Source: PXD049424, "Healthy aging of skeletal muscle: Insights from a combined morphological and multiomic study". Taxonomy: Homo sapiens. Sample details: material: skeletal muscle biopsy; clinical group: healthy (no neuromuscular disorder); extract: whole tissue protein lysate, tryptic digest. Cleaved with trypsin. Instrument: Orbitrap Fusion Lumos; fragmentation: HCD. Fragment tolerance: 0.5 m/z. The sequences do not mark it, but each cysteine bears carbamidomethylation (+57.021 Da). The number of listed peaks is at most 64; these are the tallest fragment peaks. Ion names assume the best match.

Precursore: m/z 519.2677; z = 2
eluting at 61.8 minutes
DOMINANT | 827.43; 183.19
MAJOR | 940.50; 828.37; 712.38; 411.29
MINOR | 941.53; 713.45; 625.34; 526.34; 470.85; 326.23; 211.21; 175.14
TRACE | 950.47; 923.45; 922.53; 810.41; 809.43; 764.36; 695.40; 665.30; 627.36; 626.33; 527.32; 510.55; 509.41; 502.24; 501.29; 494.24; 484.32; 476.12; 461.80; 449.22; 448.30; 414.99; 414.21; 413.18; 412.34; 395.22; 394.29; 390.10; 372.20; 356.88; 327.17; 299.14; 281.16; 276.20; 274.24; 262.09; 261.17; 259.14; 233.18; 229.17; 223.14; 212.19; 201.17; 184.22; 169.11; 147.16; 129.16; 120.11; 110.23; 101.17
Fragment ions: y7 827.43, a2 183.19, y7 isotope 828.37, y8 940.50, y3 411.29, y6 712.38, b2 211.21, b3 326.23, y4 526.34, y8 isotope 941.53, y6 isotope 713.45, y8²⁺ 470.85, y1 175.14, y5 625.34, y7²⁺ 414.21, y7-NH3 810.41, y7-H2O 809.43, b4 413.18, y3 isotope 412.34, y2 274.24, y4 isotope 527.32, b4-H2O 395.22, imm. H 110.23, b6 627.36, y5 isotope 626.33, y8-H2O 922.53, a5 484.32, y6-NH3 695.40, b7 764.36, b5-H2O 494.24, y3-NH3 394.29
Peptide: PLDSVDHVR
Probability: 0.90
Other possibilities: none
Calculated monoisotopic mass: 1036.5302 Da
Precursor error: -9.0 ppm
Explained intensity: 82%
Backbone bonds with an ion: 8 of 8
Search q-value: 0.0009
Protein match: Nebulin (NEB, P20929)
Protein positions: 6069-6077
Protein's organism: Homo sapiens
Observed mass: 1036.521 Da
Order not shown by the fragments: none